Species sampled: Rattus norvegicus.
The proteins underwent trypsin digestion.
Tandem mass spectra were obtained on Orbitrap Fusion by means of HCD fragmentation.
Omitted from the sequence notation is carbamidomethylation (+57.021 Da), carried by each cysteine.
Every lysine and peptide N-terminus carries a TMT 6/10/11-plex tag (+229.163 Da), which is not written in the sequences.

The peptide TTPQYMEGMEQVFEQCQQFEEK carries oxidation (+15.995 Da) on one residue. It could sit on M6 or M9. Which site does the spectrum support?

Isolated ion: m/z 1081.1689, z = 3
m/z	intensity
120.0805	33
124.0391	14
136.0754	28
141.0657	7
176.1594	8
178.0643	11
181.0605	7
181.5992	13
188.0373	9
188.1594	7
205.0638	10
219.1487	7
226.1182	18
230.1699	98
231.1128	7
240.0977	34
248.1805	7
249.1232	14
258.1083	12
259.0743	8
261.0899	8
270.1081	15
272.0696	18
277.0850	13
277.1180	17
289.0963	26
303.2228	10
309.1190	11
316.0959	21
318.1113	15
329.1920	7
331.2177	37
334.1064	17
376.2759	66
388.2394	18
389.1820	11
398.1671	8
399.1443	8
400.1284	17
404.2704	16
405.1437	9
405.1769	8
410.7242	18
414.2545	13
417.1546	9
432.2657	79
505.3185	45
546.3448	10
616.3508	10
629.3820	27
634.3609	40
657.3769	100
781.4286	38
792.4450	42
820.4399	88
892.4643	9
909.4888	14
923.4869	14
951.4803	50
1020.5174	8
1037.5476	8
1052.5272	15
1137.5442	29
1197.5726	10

The assignment to M9 agrees with b6 at 951.4803 and b8 at 1137.5442, while the assignment to M6 does not. Answer: M9 (TTPQYMEGM[+15.9949]EQVFEQCQQFEEK).

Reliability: 99%
What each peak is: 120.0805 [Imm-F], 136.0754 [Imm-Y], 205.0638 [internal GM[+15.9949]], 226.1182 [internal PQ], 230.1699 [intact tag], 240.0977 [internal EQ-H2O], 249.1232 [internal FE-CO], 258.1083 [internal EQ], 259.0743 [internal M[+15.9949]E-H2O], 261.0899 [internal ME], 277.0850 [internal M[+15.9949]E], 277.1180 [internal FE], 289.0963 [internal QC], 303.2228 [a1], 316.0959 [internal EGM[+15.9949]-H2O], 318.1113 [internal MEG], 331.2177 [b1], 334.1064 [internal EGM[+15.9949]], 376.2759 [y1], 389.1820 [internal PQY], 404.2704 [a2], 405.1437 [internal M[+15.9949]EQ], 405.1769 [internal FEQ], 414.2545 [b2-H2O], 417.1546 [internal QCQ], 432.2657 [b2], 505.3185 [y2], 616.3508 [y3-H2O], 629.3820 [a4], 634.3609 [y3], 657.3769 [b4], 781.4286 [y4], 792.4450 [a5], 820.4399 [b5], 892.4643 [y5-NH3], 909.4888 [y5], 923.4869 [a6], 951.4803 [b6], 1020.5174 [y6-NH3], 1037.5476 [y6], 1137.5442 [b8], 1197.5726 [y7]